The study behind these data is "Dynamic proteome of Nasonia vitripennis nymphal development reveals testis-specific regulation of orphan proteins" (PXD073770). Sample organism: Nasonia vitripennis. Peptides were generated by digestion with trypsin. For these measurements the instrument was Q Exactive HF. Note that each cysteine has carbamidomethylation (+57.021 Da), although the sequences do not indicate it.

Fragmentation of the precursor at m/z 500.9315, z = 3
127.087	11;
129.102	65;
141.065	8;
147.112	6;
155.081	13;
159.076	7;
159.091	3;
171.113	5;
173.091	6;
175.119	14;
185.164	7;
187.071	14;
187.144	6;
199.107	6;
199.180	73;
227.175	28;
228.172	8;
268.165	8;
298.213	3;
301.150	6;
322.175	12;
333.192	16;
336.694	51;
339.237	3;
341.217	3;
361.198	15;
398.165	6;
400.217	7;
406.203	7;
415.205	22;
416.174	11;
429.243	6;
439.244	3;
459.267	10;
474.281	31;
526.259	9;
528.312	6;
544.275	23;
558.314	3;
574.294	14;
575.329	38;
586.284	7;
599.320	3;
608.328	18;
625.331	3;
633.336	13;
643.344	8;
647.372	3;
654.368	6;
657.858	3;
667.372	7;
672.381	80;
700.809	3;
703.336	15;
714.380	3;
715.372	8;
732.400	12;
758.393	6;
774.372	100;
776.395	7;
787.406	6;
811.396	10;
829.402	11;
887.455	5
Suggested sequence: ADVKGDKDPTLWR, 0.99
Modified residues: none
Molecular formula: C66H105N19O21
Mass error: -0.4 ppm
Matched intensity: 45%
Bonds covered: 11 of 12
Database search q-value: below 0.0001
Measured neutral mass: 1499.773 Da
Order not shown by the fragments: G5-D6
Matched peaks:
- y1+, 175.12
- y2+, 361.20
- y3+, 474.28
- y4+, 575.33
- y5+, 672.38
- y5++, 336.69
- y6+, 787.41
- y9++, 544.28
- y10++, 608.33
- y11++, 657.86
- y12++, 715.37
- b2+, 187.07
- b6+, 586.28
- b7+, 714.38
- b8+, 829.40
- b8++, 415.21
- y5-H2O+, 654.37
- y10-H2O++, 599.32
- b4-NH3++, 199.11
- b8-H2O+, 811.40
- b8-H2O++, 406.20
- a2+, 159.08
- int VK, 228.17
- int KGD, 301.15
- int DVKG, 400.22
- int GDKD, 416.17
- int KGDK, 429.24
- imm(W), 159.09
Likely interfering peptide: LIAEDVQGR [z=2] - b2+ 227.18, b3+ 298.21, y4+ 459.27, y5+ 574.29, y6+ 703.34, y7+ 774.37, y8+ 887.46